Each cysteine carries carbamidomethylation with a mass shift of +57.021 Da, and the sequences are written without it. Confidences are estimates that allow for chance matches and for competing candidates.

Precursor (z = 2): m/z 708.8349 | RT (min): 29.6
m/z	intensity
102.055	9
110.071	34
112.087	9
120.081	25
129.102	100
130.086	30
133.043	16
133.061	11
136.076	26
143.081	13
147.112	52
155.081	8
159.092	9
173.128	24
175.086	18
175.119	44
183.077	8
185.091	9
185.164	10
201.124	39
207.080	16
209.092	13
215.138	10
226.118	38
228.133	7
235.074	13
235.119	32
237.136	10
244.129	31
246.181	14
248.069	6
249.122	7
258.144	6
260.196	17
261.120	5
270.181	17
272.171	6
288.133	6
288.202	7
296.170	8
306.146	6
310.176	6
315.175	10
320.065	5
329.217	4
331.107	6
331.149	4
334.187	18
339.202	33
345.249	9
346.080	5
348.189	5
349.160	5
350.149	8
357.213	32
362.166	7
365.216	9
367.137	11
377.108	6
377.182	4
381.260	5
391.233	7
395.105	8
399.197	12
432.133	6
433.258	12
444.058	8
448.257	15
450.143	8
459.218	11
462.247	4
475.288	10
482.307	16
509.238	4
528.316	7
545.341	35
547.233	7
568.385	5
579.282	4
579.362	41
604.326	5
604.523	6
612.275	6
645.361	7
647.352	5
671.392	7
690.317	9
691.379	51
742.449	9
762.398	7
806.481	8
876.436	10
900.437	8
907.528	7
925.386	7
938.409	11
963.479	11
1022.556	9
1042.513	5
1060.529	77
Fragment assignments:
147.112  y1
246.181  y2
345.249  y3
482.307  y4
579.362  y5
806.481  y7
907.528  y8
1022.556  y9
235.074  b2
395.105  b3
129.102  y1-18
130.086  y1-17
331.107  b3-64
207.080  a2
110.071  imm. H
133.043  imm. C(cam)
Leading candidate: M[Oxidation]SCDTINPHVVK
Match probability: 0.99
PTMs: oxidation on M1; Elemental formula: C58H97N17O20S2; Monoisotopic mass: 1415.6537 Da; Precursor mass error: +1.1 ppm; Cleavages seen: 9 of 11; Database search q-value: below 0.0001; Measured neutral mass: 1415.655 Da; Order taken from the database: M1-S2, I6-N7
Probably co-isolated: DKLPSNASESQLK [z=2] - b2 244.129, y2 260.196, b3 357.213, y4 475.288, y5 604.326, y7 762.398, y8 876.436, y10 1060.529

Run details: The sample was obtained from Schistosoma mansoni. Recorded for this sample: material: male head; time: adult, 45 days after mouse infection; sex: male. Digestion was done with trypsin.